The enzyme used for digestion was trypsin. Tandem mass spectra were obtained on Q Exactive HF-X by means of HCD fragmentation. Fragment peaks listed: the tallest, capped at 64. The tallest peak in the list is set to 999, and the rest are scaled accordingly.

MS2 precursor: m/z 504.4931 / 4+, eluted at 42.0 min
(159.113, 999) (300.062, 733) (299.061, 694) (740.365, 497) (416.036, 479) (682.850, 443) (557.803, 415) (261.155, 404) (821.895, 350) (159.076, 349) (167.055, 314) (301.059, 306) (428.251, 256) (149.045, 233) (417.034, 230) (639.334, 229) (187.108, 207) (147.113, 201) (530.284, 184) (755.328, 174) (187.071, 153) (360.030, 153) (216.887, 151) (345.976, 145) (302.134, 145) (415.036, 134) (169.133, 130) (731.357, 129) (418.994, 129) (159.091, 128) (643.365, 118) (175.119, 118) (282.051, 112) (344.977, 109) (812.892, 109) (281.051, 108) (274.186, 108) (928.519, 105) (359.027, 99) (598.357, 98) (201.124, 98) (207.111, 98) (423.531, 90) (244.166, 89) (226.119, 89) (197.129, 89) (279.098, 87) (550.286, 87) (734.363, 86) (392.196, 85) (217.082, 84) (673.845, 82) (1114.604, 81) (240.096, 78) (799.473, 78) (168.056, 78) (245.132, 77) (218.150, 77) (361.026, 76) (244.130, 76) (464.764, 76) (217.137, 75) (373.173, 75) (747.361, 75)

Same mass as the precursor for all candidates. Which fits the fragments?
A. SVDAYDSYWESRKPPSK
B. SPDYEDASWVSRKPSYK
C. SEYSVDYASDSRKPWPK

SVDAYDSYWESRKPPSK, option A. Series b and y, matched ions: 14 for A, 1 for B and 3 for C.

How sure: 99%
Explained peaks: 147.113 y1 | 159.091 immonium W | 159.113 a2 | 187.108 b2 | 302.134 b3 | 373.173 b4 | 428.251 y4 | 464.764 y8(2+) | 557.803 y9(2+) | 639.334 y10(2+) | 673.845 y11-H2O(2+) | 682.850 y11(2+) | 731.357 y12-H2O(2+) | 740.365 y12(2+) | 799.473 y7 | 812.892 y13-H2O(2+) | 821.895 y13(2+) | 928.519 y8 | 1114.604 y9